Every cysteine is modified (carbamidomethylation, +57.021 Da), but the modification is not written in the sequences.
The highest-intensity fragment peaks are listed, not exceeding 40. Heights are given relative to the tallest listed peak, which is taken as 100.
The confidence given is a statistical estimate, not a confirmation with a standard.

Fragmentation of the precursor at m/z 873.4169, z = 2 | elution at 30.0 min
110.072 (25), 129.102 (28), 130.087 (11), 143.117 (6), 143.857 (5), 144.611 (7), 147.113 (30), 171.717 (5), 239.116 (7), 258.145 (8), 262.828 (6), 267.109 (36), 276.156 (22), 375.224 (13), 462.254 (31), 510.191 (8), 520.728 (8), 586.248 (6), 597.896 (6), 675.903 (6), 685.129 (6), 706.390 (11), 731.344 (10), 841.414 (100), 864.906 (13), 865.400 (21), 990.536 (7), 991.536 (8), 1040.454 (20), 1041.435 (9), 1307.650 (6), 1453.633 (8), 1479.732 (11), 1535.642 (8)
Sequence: HEQDM[Oxidation]VNGIMLSVEK - firm
Calculated monoisotopic mass: 1744.8124 Da; Precursor error: +3.9 ppm; Intensity explained: 86%; Bonds covered: 9 of 14; Source protein: Apolipoprotein B-100 (APOB, P04114); Residues: 746-760; Neutral mass: 1744.819 Da
Ions assigned:
110.072 25 Imm-H
129.102 28 y1-H2O
130.087 11 y1-NH3
143.117 6 unknown
143.857 5 unknown
144.611 7 unknown
147.113 30 y1
171.717 5 unknown
239.116 7 a2
258.145 8 y2-H2O
262.828 6 unknown
267.109 36 b2
276.156 22 y2
375.224 13 y3
462.254 31 y4
510.191 8 b4
520.728 8 b9++
586.248 6 b10++
597.896 6 unknown
675.903 6 unknown
685.129 6 unknown
706.390 11 y6
731.344 10 y13-H2O++
841.414 100 precursor-CH4SO++
864.906 13 precursor-NH3++
865.400 21 precursor-NH3++ iso1
990.536 7 y9
991.536 8 y9 iso1
1040.454 20 b9
1041.435 9 unknown
1307.650 6 unknown
1453.633 8 b13-NH3
1479.732 11 y13
1535.642 8 unknown

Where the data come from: Organism of origin: Homo sapiens. Experimental condition: material: saliva; clinical group: healthy. The digest was prepared with trypsin. Fragmentation technique: HCD.